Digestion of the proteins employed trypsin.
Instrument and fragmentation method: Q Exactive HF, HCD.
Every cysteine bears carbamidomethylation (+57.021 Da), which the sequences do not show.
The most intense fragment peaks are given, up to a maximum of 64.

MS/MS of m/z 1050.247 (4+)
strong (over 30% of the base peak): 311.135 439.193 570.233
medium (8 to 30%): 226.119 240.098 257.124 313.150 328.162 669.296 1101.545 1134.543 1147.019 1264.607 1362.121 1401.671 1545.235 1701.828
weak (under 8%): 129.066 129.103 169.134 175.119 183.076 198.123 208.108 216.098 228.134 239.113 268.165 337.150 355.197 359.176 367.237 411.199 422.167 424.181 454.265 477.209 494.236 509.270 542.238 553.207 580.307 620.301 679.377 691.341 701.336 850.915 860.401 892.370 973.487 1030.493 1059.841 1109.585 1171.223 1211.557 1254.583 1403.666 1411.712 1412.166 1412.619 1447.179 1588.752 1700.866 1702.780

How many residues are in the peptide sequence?
36 amino acid residues.

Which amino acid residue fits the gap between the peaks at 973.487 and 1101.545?
The gap amounts to 128.058; the matching residue is glutamine (Q) at residue mass 128.059.

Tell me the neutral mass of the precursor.
Take the m/z, subtract 1.00728, multiply what remains by 4, and you get 4196.959 Da.

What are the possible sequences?
(-17.03)-QAQQMVQPQSPVAVSQSKPGCYDNGKHYQINQQWER
ID confidence: very high

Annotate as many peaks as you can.
- 175.119: y(1)
- 183.076: b(2)
- 198.123: int(QP-CO)
- 216.098: int(QS)
- 226.119: int(QP)
- 228.134: int(VQ)
- 257.124: int(QQ)
- 268.165: int(PVA)
- 311.135: b(3)
- 313.150: int(PQS)
- 328.162: int(AQQ)
- 355.197: int(SPVA)
- 359.176: int(QMV)
- 411.199: a(4)
- 422.167: b(4)-NH3
- 439.193: b(4)
- 454.265: int(PVAVS)
- 509.270: int(PQSPV)
- 542.238: a(5)
- 553.207: b(5)-NH3
- 570.233: b(5)
- 580.307: int(PQSPVA)
- 669.296: b(6)
- 701.336: y(10)²⁺
- 850.915: y(13)²⁺
- 860.401: y(6)
- 973.487: y(7)
- 1030.493: y(26)³⁺
- 1101.545: y(8)
- 1134.543: y(29)³⁺
- 1147.019: y(18)²⁺
- 1254.583: y(20)²⁺
- 1264.607: y(9)
- 1362.121: y(22)²⁺
- 1401.671: y(10)
- 1447.179: y(24)²⁺
- 1545.235: y(26)²⁺
- 1588.752: y(27)²⁺

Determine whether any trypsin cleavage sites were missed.
Missed cleavage count: 1; located after K26.

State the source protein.
Fibronectin (FN1, P02751), residues 32 to 67.